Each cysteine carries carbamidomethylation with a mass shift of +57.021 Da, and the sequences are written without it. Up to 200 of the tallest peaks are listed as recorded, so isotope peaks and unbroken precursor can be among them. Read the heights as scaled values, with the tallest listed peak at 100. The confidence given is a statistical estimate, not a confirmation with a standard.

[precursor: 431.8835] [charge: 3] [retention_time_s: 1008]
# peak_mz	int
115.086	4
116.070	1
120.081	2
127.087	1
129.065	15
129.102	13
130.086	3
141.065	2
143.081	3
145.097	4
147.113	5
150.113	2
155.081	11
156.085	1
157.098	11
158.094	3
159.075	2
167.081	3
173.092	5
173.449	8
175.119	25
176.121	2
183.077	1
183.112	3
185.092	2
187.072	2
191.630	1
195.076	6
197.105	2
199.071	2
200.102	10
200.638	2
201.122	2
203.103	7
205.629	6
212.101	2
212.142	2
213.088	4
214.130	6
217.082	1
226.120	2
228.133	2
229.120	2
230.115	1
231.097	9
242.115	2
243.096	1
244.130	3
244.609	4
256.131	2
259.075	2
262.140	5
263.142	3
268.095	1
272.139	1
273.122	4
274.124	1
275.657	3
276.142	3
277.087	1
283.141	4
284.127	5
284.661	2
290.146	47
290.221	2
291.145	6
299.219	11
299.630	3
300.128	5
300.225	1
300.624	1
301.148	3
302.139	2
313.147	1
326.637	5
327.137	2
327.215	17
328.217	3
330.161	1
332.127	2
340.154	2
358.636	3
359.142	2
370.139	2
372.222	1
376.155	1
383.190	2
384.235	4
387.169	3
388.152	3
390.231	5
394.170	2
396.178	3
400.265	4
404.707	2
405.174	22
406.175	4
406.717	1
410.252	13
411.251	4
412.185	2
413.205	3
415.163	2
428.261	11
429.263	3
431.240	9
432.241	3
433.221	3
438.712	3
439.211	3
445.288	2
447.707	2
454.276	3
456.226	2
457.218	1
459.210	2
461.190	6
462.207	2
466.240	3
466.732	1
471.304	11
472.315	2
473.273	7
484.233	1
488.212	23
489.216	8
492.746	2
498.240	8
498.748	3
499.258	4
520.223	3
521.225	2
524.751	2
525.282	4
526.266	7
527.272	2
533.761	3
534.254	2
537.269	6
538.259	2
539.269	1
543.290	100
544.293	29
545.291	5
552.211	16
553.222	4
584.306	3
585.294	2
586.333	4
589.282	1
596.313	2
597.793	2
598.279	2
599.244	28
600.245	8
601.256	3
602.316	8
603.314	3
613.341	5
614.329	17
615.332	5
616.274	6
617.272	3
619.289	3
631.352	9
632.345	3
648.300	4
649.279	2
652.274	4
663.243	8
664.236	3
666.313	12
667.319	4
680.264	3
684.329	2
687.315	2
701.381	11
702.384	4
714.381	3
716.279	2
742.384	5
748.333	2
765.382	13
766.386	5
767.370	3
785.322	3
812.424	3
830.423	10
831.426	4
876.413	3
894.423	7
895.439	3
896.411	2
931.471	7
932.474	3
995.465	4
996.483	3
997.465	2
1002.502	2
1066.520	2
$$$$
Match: VGAATEVEM(ox)KDK
Probability correct: 90%
Formula: C53H92N14O21S
Mass error: +0.3 ppm
Explained intensity: 19%
Bond coverage: 11 of 11
Source protein: Chaperonin GroEL (groEL, Q8R5X7)
Organism: Fusobacterium nucleatum
Precursor neutral mass: 1292.629 Da
Residues the ladder does not order: none
Labelled peaks: 129.102 a2; 130.086 y1-17; 147.113 y1; 157.098 b2; 228.133 b3; 244.130 y2-18; 262.140 y2; 372.222 y3-18; 383.190 y6^2+; 390.231 y3; 438.712 y7-18^2+; 439.211 y7-18^2+ isotope; 466.240 y8-64^2+; 473.273 y4-64; 498.240 y8^2+; 524.751 y9-18^2+; 533.761 y9^2+; 537.269 y4; 597.793 y11^2+; 602.316 y5-64; 603.314 y5-64 isotope; 648.300 y5-18; 649.279 y5-17; 666.313 y5; 667.319 y5 isotope; 701.381 y6-64; 702.384 y6-64 isotope; 765.382 y6; 766.386 y6 isotope; 830.423 y7-64; 831.426 y7-64 isotope; 876.413 y7-18; 894.423 y7; 931.471 y8-64; 932.474 y8-64 isotope; 995.465 y8; 1066.520 y9
Looks chimeric with: RGLTDAQM(ox)DDR (3+), giving 175.119 y1; 214.130 b2; 290.146 y2; 327.215 b3; 405.174 y3; 428.261 b4; 543.290 b5; 552.211 y4; 614.329 b6; 680.264 y5; 742.384 b7

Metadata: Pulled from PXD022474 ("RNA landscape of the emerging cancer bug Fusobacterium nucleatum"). Organism of origin: Fusobacterium nucleatum subsp. nucleatum ATCC 23726. The study maps the RNA landscape of Fusobacterium nucleatum and tests the regulatory sRNA FoxI by proteomics. Total protein or outer membrane fractions were analysed from bacteria carrying an empty vector, a FoxI overexpression plasmid, or a plasmid expressing the mutant FoxI-3C, with a gel region of interest analysed. The sample: strain: ATCC 23726. Proteins were cut into peptides with trypsin. The instrument was Orbitrap Fusion, and the fragmentation method was HCD.